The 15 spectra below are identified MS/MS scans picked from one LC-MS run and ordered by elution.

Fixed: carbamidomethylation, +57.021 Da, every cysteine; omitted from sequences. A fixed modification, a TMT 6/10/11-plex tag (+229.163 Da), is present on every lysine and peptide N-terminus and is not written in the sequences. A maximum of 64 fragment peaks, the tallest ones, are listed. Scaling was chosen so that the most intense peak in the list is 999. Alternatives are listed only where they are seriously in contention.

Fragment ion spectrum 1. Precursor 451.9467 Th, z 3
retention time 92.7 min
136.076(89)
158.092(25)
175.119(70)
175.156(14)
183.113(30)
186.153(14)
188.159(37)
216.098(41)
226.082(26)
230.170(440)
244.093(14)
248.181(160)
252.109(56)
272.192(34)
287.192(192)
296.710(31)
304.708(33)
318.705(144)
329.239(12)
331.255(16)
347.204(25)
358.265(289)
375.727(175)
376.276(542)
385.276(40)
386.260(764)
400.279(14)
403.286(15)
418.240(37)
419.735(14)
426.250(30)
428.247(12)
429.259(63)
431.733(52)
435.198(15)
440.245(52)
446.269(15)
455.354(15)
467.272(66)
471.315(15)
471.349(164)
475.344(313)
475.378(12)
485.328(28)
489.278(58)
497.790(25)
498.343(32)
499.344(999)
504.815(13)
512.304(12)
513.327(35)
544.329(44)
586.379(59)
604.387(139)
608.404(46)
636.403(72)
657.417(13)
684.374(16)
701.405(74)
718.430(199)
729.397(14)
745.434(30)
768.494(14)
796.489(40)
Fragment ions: y1 at 376.276; y2 at 475.344; y3 at 604.387; y4 at 718.430; y5++ at 428.247; b1 at 287.192; b2 at 386.260; b3 at 499.344; b4 at 636.403; b4++ at 318.705; b5++ at 375.727; b6++ at 440.245; y3-H2O at 586.379; y4-NH3 at 701.405; y5-NH3++ at 419.735; b6-NH3++ at 431.733; a2 at 358.265; a3 at 471.349; a4 at 608.404; precursor-NH3+++ at 446.269; int. NE-CO at 216.098; int. NE-H2O at 226.082; int. NE at 244.093; int. HN at 252.109; tag ion at 230.170
Assignment: GVLHNEVK
Probability correct: 99%
Error: +0.1 ppm
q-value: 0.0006
Organism: Homo sapiens
Neutral mass: 1352.818 Da
Residues whose order the peaks leave open: none

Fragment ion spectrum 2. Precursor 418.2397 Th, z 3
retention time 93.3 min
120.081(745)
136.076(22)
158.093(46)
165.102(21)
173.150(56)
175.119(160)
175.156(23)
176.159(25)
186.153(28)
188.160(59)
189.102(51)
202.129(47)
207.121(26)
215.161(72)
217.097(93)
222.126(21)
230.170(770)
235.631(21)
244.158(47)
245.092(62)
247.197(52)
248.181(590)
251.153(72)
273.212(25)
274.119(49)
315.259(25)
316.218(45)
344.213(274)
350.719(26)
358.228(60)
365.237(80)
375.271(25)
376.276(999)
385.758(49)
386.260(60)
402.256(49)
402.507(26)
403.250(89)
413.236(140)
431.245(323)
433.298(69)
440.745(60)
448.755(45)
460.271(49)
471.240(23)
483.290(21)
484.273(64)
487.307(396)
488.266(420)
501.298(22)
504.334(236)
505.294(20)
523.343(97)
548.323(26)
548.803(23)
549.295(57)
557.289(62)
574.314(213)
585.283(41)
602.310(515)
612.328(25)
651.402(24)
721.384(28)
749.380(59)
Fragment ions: y1 at 376.276; y2 at 504.334; y3 at 651.402; b1 at 344.213; b2 at 431.245; b3 at 488.266; b4 at 602.310; b5 at 749.380; y2-NH3 at 487.307; y2-NH3++ at 244.158; b2-H2O at 413.236; b3-NH3 at 471.240; b4-NH3 at 585.283; a1 at 316.218; a2 at 403.250; a3 at 460.271; a4 at 574.314; a5 at 721.384; Imm-F at 120.081; tag ion at 230.170
Assignment: NSGNFQK
Probability correct: 99%
Error: -0.4 ppm
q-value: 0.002
Organism: Homo sapiens
Neutral mass: 1251.697 Da
Residues whose order the peaks leave open: none

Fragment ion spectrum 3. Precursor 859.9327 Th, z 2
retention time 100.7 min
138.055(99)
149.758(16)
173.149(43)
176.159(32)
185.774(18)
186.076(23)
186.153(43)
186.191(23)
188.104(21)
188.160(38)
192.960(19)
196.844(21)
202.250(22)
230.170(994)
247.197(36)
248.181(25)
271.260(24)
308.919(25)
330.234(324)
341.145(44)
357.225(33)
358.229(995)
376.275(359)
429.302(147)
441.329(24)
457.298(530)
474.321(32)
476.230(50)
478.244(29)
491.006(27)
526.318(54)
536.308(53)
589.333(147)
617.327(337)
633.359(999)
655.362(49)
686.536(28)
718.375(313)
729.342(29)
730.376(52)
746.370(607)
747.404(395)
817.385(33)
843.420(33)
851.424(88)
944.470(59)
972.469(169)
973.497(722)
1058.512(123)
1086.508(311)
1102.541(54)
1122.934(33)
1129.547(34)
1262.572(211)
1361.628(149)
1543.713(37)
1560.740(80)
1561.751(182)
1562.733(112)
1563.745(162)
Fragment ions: y1 at 376.275; y2 at 536.308; y3 at 633.359; y4 at 747.404; y6 at 973.497; y7 at 1102.541; y8 at 1262.572; y9 at 1361.628; b1 at 358.229; b2 at 457.298; b3 at 617.327; b4 at 746.370; b5 at 843.420; b6 at 972.469; b7 at 1086.508; y4-NH3 at 730.376; y6-H2O++ at 478.244; b4-NH3 at 729.342; a1 at 330.234; a2 at 429.302; a3 at 589.333; a4 at 718.375; a6 at 944.470; a7 at 1058.512; precursor-NH3++ at 851.424; int. PEN at 341.145; tag ion at 230.170
Assignment: QVCEPENPCK
Probability correct: 99%
Error: -1.4 ppm
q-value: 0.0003
Organism: Homo sapiens
Neutral mass: 1717.851 Da
Residues whose order the peaks leave open: none

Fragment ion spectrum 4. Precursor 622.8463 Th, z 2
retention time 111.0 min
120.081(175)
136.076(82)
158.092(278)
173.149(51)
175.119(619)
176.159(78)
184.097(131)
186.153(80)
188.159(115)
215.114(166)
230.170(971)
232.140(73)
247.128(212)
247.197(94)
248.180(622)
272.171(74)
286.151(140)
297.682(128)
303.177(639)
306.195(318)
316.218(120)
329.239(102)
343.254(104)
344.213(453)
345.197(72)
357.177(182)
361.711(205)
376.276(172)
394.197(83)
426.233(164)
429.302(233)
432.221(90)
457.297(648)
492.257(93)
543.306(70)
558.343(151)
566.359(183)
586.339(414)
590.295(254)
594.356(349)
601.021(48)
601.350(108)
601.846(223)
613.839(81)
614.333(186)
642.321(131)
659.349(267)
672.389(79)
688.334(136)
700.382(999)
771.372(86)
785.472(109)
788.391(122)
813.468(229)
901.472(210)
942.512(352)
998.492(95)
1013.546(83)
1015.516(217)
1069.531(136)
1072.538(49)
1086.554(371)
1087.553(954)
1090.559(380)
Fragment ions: y1 at 175.119; y2 at 232.140; y3 at 303.177; y4 at 432.221; y6 at 659.349; y7 at 788.391; y8 at 901.472; b1 at 344.213; b2 at 457.297; b3 at 586.339; b4 at 700.382; b5 at 813.468; b6 at 942.512; b7 at 1013.546; y1-NH3 at 158.092; y2-NH3 at 215.114; y3-NH3 at 286.151; y6-NH3 at 642.321; a1 at 316.218; a2 at 429.302; a3 at 558.343; a4 at 672.389; a5 at 785.472; precursor-H2O++ at 613.839; precursor-NH3++ at 614.333; int. LEN at 357.177; tag ion at 230.170
Assignment: NLENIEAGR
Probability correct: 99%
Error: +4.6 ppm
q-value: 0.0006
Organism: Homo sapiens
Neutral mass: 1243.678 Da
Residues whose order the peaks leave open: none

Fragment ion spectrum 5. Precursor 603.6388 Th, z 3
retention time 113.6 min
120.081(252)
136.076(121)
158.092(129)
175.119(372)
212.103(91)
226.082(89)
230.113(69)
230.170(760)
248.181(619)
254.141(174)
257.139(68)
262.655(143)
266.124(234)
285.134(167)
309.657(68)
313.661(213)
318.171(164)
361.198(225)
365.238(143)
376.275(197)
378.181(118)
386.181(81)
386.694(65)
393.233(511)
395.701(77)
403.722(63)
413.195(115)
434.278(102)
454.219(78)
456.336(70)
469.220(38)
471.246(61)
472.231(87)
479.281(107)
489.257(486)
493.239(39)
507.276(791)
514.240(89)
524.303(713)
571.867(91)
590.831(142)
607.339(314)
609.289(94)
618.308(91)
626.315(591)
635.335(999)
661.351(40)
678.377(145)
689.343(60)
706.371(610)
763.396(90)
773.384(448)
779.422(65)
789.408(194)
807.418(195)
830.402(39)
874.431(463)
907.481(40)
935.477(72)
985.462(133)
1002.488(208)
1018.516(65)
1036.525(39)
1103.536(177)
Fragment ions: y1 at 175.119; y2 at 361.198; y3 at 489.257; y4 at 626.315; y4++ at 313.661; y5 at 773.384; y6 at 874.431; y7 at 1002.488; y8 at 1103.536; b1 at 393.233; b2 at 507.276; b3 at 635.335; b4 at 706.371; b5 at 807.418; b6 at 935.477; b7 at 1036.525; y1-NH3 at 158.092; y3-H2O at 471.246; y3-NH3 at 472.231; y4-NH3 at 609.289; y7-NH3 at 985.462; y7-NH3++ at 493.239; b3-NH3 at 618.308; b4-NH3 at 689.343; b5-H2O at 789.408; b7-H2O at 1018.516; a1 at 365.238; a2 at 479.281; a3 at 607.339; a4 at 678.377; a5 at 779.422; a6 at 907.481; int. TQ-H2O at 212.103; int. TQ at 230.113; int. FH-CO at 257.139; int. HQ at 266.124; int. FH at 285.134; int. TFH at 386.181; int. FHQ at 413.195; int. QTFH at 514.240; Imm-F at 120.081; Imm-Y at 136.076; tag ion at 230.170
Assignment: YNQATQTFHQWR
Probability correct: 99%
Error: -0.6 ppm
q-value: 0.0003
Organism: Homo sapiens
Neutral mass: 1807.895 Da
Residues whose order the peaks leave open: none

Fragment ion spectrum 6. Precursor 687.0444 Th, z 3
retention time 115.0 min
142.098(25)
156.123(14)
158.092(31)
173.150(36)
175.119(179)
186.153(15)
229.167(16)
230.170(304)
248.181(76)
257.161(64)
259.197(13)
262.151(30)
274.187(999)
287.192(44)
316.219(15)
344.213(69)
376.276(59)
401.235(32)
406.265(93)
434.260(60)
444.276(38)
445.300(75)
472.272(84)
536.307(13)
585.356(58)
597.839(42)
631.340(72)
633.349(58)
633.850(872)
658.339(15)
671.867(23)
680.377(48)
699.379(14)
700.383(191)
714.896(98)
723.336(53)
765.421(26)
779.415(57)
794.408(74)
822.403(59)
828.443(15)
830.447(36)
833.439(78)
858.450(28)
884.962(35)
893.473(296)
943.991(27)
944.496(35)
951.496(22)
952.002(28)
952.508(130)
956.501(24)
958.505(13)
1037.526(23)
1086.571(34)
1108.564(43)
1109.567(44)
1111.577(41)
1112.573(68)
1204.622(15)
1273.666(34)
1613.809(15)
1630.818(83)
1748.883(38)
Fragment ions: y1 at 175.119; y2 at 274.187; y5 at 631.340; y9++ at 680.377; b1 at 344.213; b2 at 401.235; b3 at 472.272; b4 at 585.356; b5 at 700.383; b6 at 828.443; b7 at 956.501; b9++ at 714.896; b10++ at 779.415; b12++ at 893.473; y1-NH3 at 158.092; y2-NH3 at 257.161; y9-NH3++ at 671.867; b12-NH3++ at 884.962; a1 at 316.219; a3 at 444.276; tag ion at 230.170
Assignment: NGALDQQKDELDVR
Probability correct: 99%
Error: +0.1 ppm
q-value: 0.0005
Organism: Homo sapiens
Neutral mass: 2058.111 Da
Residues whose order the peaks leave open: K8-D9, L11-D12

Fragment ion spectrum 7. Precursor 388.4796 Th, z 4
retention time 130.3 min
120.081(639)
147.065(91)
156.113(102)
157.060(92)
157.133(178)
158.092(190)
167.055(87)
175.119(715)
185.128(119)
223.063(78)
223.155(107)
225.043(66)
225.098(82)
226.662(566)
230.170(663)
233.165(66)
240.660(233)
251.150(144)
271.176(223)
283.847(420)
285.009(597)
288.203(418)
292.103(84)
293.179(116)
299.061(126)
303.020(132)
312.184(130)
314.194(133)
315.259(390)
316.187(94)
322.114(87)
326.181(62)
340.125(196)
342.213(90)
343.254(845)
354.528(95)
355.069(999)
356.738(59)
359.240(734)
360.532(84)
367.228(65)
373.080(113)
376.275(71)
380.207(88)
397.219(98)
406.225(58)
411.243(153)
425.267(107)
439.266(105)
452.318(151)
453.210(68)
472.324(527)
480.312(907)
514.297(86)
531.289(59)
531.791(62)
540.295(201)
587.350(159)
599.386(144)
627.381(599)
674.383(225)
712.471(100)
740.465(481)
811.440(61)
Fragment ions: y1 at 175.119; y2 at 288.203; y3 at 359.240; y4 at 472.324; y5 at 587.350; y6 at 674.383; y7 at 811.440; y7++ at 406.225; b1 at 343.254; b2 at 480.312; b2++ at 240.660; b3 at 627.381; b3++ at 314.194; b4 at 740.465; b5++ at 439.266; b5+++ at 293.179; b7++ at 540.295; b7+++ at 360.532; y1-NH3 at 158.092; y2-NH3 at 271.176; y3-NH3 at 342.213; y7-H2O++ at 397.219; b7-H2O++ at 531.289; a1 at 315.259; a2 at 452.318; a3 at 599.386; a4 at 712.471; int. LA-CO at 157.133; int. LA at 185.128; int. LH-CO at 223.155; int. HS at 225.098; int. LH at 251.150; int. HSD-H2O at 322.114; int. HSD at 340.125; int. LHSD at 453.210; Imm-F at 120.081; tag ion at 230.170; b7-H2O++ 13C at 531.791
Assignment: LHFLHSDLALR
Probability correct: 99%
Error: -2.5 ppm
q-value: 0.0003
Organism: Homo sapiens
Neutral mass: 1549.889 Da
Residues whose order the peaks leave open: none

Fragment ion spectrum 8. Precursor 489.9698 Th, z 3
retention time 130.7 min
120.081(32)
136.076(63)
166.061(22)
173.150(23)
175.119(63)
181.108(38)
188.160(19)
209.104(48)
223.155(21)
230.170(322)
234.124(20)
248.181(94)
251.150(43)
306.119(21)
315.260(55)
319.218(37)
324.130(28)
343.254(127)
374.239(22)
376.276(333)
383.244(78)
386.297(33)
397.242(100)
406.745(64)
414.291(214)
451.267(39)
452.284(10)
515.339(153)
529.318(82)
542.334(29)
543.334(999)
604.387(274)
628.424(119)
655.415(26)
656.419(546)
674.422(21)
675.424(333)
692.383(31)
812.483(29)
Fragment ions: y1 at 376.276; y3 at 604.387; y4 at 675.424; y5 at 812.483; y5++ at 406.745; b1 at 343.254; b2 at 414.291; b3 at 543.334; b4 at 656.419; b5++ at 397.242; a1 at 315.260; a2 at 386.297; a3 at 515.339; a4 at 628.424; int. HA-CO at 181.108; int. HA at 209.104; int. LH-CO at 223.155; int. LH at 251.150; int. HAD at 324.130; tag ion at 230.170
Assignment: LAELHADLK
Probability correct: 99%
Error: +0.9 ppm
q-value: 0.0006
Organism: Homo sapiens
Neutral mass: 1466.888 Da
Residues whose order the peaks leave open: D7-L8

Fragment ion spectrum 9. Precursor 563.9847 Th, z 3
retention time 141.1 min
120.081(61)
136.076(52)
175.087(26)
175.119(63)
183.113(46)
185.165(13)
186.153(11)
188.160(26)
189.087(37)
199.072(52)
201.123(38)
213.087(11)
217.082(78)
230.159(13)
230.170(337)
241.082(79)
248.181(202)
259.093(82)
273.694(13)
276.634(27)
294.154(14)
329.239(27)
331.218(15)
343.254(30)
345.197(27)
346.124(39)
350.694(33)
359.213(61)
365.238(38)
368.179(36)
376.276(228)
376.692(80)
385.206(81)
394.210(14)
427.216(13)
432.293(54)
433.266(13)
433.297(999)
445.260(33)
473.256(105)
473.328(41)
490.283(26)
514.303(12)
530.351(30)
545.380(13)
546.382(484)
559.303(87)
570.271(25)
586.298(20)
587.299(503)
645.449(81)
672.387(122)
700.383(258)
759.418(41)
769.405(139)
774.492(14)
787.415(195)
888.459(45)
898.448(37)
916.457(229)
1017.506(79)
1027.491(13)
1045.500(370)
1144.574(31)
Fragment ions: y1 at 376.276; y2 at 433.297; y3 at 546.382; y3++ at 273.694; y4 at 645.449; y5 at 774.492; b1 at 359.213; b2 at 473.256; b3 at 587.299; b4 at 700.383; b5 at 787.415; b6 at 916.457; b7 at 1045.500; b8 at 1144.574; b3-NH3 at 570.271; b5-H2O at 769.405; b6-H2O at 898.448; b7-H2O at 1027.491; a1 at 331.218; a2 at 445.260; a3 at 559.303; a4 at 672.387; a5 at 759.418; a6 at 888.459; a7 at 1017.506; int. LS-H2O at 183.113; int. SE-CO at 189.087; int. SE-H2O at 199.072; int. LS at 201.123; int. SE at 217.082; int. EE-H2O at 241.082; int. EE at 259.093; int. SEE at 346.124; tag ion at 230.170
Assignment: ENNLSEEVLGK
Probability correct: 99%
Error: -1.6 ppm
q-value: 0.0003
Organism: Homo sapiens
Neutral mass: 1688.932 Da
Residues whose order the peaks leave open: none

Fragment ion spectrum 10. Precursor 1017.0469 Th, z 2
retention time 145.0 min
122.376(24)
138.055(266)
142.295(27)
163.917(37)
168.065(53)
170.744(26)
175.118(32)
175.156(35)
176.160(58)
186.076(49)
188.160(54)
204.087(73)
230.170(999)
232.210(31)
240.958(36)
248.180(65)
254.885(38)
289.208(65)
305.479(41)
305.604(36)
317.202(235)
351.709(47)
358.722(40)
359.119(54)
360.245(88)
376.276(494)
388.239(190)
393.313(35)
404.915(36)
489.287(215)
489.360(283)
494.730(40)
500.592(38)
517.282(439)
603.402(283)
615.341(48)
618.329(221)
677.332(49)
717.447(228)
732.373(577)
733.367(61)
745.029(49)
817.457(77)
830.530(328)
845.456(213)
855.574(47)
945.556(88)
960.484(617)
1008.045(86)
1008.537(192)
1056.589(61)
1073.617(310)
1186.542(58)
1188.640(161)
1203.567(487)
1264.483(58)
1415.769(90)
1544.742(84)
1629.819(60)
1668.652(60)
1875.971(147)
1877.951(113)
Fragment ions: y1 at 376.276; y2 at 489.360; y3 at 603.402; y4 at 717.447; y5 at 830.530; y6 at 945.556; y7 at 1073.617; y8 at 1188.640; y10 at 1415.769; b1 at 317.202; b2 at 388.239; b3 at 517.282; b4 at 618.329; b5 at 732.373; b6 at 845.456; b7 at 960.484; b9 at 1203.567; b12 at 1544.742; y7-NH3 at 1056.589; b9-NH3 at 1186.542; a1 at 289.208; a2 at 360.245; a3 at 489.287; a6 at 817.457; precursor-H2O++ at 1008.045; precursor-NH3++ at 1008.537; int. DQD at 359.119; tag ion at 230.170
Assignment: SAETNIDQDINNLK
Probability correct: 99%
Error: -2.5 ppm
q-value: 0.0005
Organism: Homo sapiens
Neutral mass: 2032.079 Da
Residues whose order the peaks leave open: none

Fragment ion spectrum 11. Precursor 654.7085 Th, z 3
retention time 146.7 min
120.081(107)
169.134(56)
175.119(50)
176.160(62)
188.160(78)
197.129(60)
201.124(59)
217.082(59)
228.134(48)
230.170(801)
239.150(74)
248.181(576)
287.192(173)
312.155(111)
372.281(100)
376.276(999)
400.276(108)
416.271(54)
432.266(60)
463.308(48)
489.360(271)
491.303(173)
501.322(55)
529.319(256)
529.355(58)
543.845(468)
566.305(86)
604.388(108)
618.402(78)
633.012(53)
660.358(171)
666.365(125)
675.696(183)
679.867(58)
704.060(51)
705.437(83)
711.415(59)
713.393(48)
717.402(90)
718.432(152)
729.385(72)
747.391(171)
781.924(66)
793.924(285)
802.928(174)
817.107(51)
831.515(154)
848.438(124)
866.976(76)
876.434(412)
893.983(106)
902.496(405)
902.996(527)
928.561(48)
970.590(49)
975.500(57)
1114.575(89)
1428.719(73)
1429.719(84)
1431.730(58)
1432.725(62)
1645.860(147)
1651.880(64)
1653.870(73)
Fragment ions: y1 at 376.276; y2 at 491.303; y3 at 604.388; y4 at 718.432; y5 at 831.515; y7++ at 543.845; y10++ at 717.402; y11++ at 781.924; b1 at 287.192; b2 at 400.276; b3 at 529.319; b4 at 660.358; b5 at 747.391; b6 at 876.434; b7 at 975.500; b8++ at 566.305; b10++ at 679.867; b12++ at 793.924; y6-NH3 at 970.590; b5-H2O at 729.385; b8-NH3 at 1114.575; a2 at 372.281; a3 at 501.322; a6 at 848.438; int. SE at 217.082; int. LN at 228.134; tag ion at 230.170
Assignment: GIEMSEVRLNLDK
Probability correct: 99%
Error: +0.8 ppm
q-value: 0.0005
Organism: Homo sapiens
Neutral mass: 1961.104 Da
Residues whose order the peaks leave open: none

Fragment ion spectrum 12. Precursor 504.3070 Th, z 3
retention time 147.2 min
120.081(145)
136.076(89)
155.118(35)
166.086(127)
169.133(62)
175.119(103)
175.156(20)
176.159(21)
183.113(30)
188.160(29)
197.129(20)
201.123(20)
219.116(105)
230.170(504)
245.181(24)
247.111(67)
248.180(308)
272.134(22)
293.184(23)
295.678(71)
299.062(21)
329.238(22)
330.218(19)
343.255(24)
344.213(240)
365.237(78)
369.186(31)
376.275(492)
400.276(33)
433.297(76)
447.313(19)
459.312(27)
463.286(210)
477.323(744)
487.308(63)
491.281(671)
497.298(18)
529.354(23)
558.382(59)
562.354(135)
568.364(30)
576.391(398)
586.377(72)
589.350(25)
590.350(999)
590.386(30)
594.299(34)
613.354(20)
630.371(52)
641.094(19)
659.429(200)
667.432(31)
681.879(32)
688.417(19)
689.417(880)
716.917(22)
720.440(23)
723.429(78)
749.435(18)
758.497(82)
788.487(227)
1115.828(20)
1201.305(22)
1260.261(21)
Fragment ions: y1 at 376.275; y2 at 477.323; y3 at 576.391; y4 at 723.429; b1 at 344.213; b2 at 491.281; b3 at 590.350; b4 at 689.417; b5 at 788.487; y2-H2O at 459.312; y3-H2O at 558.382; y4-CH4SO at 659.429; y5-CH4SO at 758.497; a2 at 463.286; a3 at 562.354; int. VT-H2O at 183.113; int. VT at 201.123; int. VM(ox)-CO at 219.116; int. VM(ox) at 247.111; Imm-F at 120.081; tag ion at 230.170
Assignment: NFVVVM(ox)VTK
Probability correct: 99%
Error: -0.2 ppm
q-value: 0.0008
Neutral mass: 1509.899 Da
Residues whose order the peaks leave open: none

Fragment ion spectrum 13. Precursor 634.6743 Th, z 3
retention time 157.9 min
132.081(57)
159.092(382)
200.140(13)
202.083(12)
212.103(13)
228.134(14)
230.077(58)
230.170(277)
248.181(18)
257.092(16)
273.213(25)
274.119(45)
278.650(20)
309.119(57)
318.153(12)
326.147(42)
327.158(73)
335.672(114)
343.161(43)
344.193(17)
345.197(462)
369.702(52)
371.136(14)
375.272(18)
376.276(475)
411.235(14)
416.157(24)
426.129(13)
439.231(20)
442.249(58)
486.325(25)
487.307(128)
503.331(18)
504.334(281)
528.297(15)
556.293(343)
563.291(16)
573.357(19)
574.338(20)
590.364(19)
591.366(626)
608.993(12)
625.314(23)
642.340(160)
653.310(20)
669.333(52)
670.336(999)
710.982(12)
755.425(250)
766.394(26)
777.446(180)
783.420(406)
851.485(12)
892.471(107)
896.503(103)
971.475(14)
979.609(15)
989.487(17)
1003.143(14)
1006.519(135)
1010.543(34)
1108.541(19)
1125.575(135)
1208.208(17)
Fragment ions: y1 at 376.276; y2 at 504.334; y3 at 591.366; y4 at 777.446; y5 at 892.471; y6 at 1006.519; b1 at 345.197; b2 at 442.249; b3 at 556.293; b4 at 670.336; b5 at 783.420; b6 at 896.503; b7 at 1010.543; b8 at 1125.575; y2-H2O at 486.325; y2-NH3 at 487.307; y3-H2O at 573.357; y3-NH3 at 574.338; y6-NH3 at 989.487; b4-NH3 at 653.310; b5-NH3 at 766.394; b8-NH3 at 1108.541; a3 at 528.297; a4 at 642.340; a5 at 755.425; int. NL-CO at 200.140; int. ND-CO at 202.083; int. PN at 212.103; int. NL at 228.134; int. ND at 230.077; int. WS at 274.119; int. PNN at 326.147; int. LND at 343.161; int. NDW at 416.157; int. PNNL at 439.231; Imm-W at 159.092; tag ion at 230.170
Assignment: DPNNLLNDWSQK
Probability correct: 99%
Error: -2.0 ppm
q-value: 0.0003
Organism: Homo sapiens
Neutral mass: 1901.001 Da
Residues whose order the peaks leave open: none

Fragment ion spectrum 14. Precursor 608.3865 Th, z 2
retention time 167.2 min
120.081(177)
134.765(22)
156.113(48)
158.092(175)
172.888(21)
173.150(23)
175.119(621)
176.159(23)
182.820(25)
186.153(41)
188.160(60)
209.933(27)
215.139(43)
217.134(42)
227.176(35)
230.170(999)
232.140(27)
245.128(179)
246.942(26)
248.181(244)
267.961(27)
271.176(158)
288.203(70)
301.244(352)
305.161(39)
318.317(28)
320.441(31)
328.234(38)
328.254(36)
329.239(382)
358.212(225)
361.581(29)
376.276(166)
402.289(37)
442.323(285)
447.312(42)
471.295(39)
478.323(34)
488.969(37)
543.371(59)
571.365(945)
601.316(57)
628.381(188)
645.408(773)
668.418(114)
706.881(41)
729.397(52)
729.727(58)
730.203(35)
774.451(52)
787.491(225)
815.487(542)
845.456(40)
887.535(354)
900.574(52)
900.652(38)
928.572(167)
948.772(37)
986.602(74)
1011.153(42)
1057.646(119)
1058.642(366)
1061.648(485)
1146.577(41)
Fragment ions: y1 at 175.119; y2 at 288.203; y5 at 645.408; y6 at 774.451; y7 at 887.535; b1 at 329.239; b2 at 442.323; b3 at 571.365; b4 at 668.418; b5 at 815.487; b6 at 928.572; y1-NH3 at 158.092; y2-NH3 at 271.176; y5-NH3 at 628.381; a1 at 301.244; a3 at 543.371; a5 at 787.491; a6 at 900.574; int. PF-CO at 217.134; int. LL at 227.176; int. PF at 245.128; int. PFL at 358.212; int. PFLL at 471.295; Imm-F at 120.081; tag ion at 230.170
Assignment: VLEPFLLR
Probability correct: 99%
Error: -0.4 ppm
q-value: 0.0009
Organism: Homo sapiens
Neutral mass: 1214.758 Da
Residues whose order the peaks leave open: none

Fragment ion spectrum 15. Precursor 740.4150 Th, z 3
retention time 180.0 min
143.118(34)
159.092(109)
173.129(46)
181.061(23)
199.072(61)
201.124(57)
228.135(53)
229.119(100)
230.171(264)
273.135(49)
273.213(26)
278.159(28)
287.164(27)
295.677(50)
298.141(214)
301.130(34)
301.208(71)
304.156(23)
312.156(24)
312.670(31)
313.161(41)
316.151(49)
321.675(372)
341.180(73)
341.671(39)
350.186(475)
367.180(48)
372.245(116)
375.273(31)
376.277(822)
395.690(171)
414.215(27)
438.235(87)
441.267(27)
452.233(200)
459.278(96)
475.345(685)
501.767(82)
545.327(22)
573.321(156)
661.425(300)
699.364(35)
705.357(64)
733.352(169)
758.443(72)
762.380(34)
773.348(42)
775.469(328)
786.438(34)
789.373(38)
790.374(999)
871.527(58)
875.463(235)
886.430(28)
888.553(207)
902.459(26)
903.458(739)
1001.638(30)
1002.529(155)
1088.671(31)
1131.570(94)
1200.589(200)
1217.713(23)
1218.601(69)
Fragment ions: y1 at 376.277; y2 at 475.345; y3 at 661.425; y4 at 775.469; y5 at 888.553; y6 at 1001.638; y7 at 1088.671; y8 at 1217.713; b1 at 301.208; b2 at 372.245; b3 at 459.278; b4 at 573.321; b5 at 733.352; b6 at 790.374; b7 at 903.458; b8 at 1002.529; b9 at 1131.570; b10 at 1218.601; y4-NH3 at 758.443; y5-NH3 at 871.527; b3-H2O at 441.267; b6-NH3 at 773.348; b7-NH3 at 886.430; b10-H2O at 1200.589; a1 at 273.213; a4 at 545.327; a5 at 705.357; a6 at 762.380; a7 at 875.463; int. SI-CO at 173.129; int. SI at 201.124; int. LN at 228.135; int. VE at 229.119; int. NW-CO at 273.135; int. VES-H2O at 298.141; int. NW at 301.130; int. VES at 316.151; int. LNW at 414.215; Imm-W at 159.092; tag ion at 230.171
Assignment: AASNCGIVESILNWVK
Probability correct: 99%
Error: +2.1 ppm
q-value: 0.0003
Organism: Homo sapiens
Neutral mass: 2218.223 Da
Residues whose order the peaks leave open: none

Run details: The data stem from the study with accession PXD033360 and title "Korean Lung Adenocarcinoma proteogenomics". The biological material was derived from Homo sapiens. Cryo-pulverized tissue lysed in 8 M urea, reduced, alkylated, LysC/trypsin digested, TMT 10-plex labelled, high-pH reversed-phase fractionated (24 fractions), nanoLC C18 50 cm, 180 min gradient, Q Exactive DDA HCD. Experimental condition: material: lung tissue; clinical group: never-smoker lung adenocarcinoma without EGFR or ALK alteration; extract: tryptic peptides, high-pH reversed-phase fraction, global proteome; fraction: 23. The peptides result from digestion with trypsin. Tandem mass spectra were obtained on Q Exactive by means of HCD fragmentation.